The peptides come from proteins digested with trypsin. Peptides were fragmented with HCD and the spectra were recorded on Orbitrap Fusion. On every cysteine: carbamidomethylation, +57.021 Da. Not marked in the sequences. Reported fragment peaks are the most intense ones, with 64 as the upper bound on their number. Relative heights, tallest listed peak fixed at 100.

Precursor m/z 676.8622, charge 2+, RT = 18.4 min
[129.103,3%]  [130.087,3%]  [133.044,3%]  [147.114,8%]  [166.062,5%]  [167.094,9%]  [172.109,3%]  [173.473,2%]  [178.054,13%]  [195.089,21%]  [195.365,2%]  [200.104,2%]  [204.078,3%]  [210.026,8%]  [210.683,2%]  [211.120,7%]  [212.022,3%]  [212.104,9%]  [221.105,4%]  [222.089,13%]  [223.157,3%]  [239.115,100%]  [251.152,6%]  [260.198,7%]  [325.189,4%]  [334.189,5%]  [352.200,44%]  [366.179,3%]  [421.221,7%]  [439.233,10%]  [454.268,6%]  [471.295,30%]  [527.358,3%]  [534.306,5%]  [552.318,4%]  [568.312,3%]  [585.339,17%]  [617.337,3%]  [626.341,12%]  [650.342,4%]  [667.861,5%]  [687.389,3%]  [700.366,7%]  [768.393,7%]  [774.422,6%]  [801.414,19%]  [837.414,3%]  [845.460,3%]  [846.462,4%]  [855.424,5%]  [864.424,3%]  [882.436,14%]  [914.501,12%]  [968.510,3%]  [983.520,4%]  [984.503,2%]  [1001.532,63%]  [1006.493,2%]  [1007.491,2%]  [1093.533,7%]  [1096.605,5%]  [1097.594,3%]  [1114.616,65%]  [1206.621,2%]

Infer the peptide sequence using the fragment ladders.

Precursor record: m/z 676.8622 | charge 2+ | neutral mass 1351.710 Da.

y-ion ladder, read starting at the C-terminus, from H2O plus a proton (19.018):
y1 147.114: +128.096 = K
y2 260.198: +113.084 = L/I
y4 471.295: +211.097 = possibly N + P
y5 585.339: +114.044 = N
y6 700.366: +115.027 = D
y7 801.414: +101.048 = T
y8 914.501: +113.087 = L/I
y9 1001.532: +87.031 = S
y10 1114.616: +113.084 = L/I
From the end of the y ladder to the whole peptide (MH+): 238.10 = possibly H + T

The b-ion series, read from the N-terminus, with a start of 1.007 (one proton):
b2 239.115: +238.108 = possibly H + T
b3 352.200: +113.085 = L/I
b4 439.233: +87.033 = S
b5 552.318: +113.085 = L/I
b7 768.393: +216.075 = possibly D + T, or E + S
b8 882.436: +114.043 = N
b10 1093.533: +211.097 = possibly N + P
b11 1206.621: +113.088 = L/I
Last b -> MH+ - H2O (whole peptide): 128.09 = K

That gives {238.108}LSLTDN{211.097}LK; these steps do not settle the rest. Any L could be I.

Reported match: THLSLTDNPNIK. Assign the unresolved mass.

238.108 Da is TH, whose residues add up to 238.107.
211.097 Da is PN, whose residues add up to 211.096.
Its calculated mass is 1351.710 Da, and the precursor gives 1351.710.

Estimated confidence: almost certain
Marked peaks: y1-H2O = 129.103, y1-NH3 = 130.087, y1 = 147.114, a2 = 211.120, int(NP) = 212.104, b2-H2O = 221.105, int(HL-CO) = 223.157, b2 = 239.115, int(HL) = 251.152, y2 = 260.198, int(PNI) = 325.189, b3-H2O = 334.189, b3 = 352.200, b4-H2O = 421.221, b4 = 439.233, y4-NH3 = 454.268, y4 = 471.295, b5-H2O = 534.306, b5 = 552.318, y5-NH3 = 568.312, y5 = 585.339, y11-H2O++ = 617.337, y11++ = 626.341, precursor-H2O++ = 667.861, y6 = 700.366, b7 = 768.393, y7 = 801.414, b8-H2O = 864.424, b8 = 882.436, y8 = 914.501, y9-H2O = 983.520, y9-NH3 = 984.503, y9 = 1001.532, b10 = 1093.533, y10-H2O = 1096.605, y10-NH3 = 1097.594, y10 = 1114.616, b11 = 1206.621